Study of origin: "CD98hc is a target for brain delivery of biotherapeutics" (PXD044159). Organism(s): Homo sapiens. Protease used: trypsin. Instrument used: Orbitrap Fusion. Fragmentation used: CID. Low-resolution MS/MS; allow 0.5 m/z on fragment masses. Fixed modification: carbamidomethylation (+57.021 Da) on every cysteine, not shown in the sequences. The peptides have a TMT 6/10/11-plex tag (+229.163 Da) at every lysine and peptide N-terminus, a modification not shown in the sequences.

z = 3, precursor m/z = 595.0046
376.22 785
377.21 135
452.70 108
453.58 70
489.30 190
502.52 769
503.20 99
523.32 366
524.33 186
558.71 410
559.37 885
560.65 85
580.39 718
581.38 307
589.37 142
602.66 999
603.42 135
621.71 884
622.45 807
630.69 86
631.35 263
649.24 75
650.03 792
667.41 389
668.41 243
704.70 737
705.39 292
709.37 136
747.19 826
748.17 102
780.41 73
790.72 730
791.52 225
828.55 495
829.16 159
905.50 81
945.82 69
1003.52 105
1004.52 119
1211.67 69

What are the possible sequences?
CMVQVGVISGFK (confidence 0.99)

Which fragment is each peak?
y1 376.22
y2 523.32
y3 580.39
y4 667.41
y5 780.41
b6++ 452.70
b7 1003.52
b7++ 502.52
b8++ 558.71
b9++ 602.66
b10++ 630.69
b11++ 704.70
y4-H2O 649.24
b2-H2O 503.20
parent-H2O+++ 589.37
y1 isotope 377.21
y3 isotope 581.38

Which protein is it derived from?
von Willebrand factor (VWF, P04275), residues 2605 to 2616.

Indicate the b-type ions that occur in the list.
b6, b7, b8, b9, b10 and b11.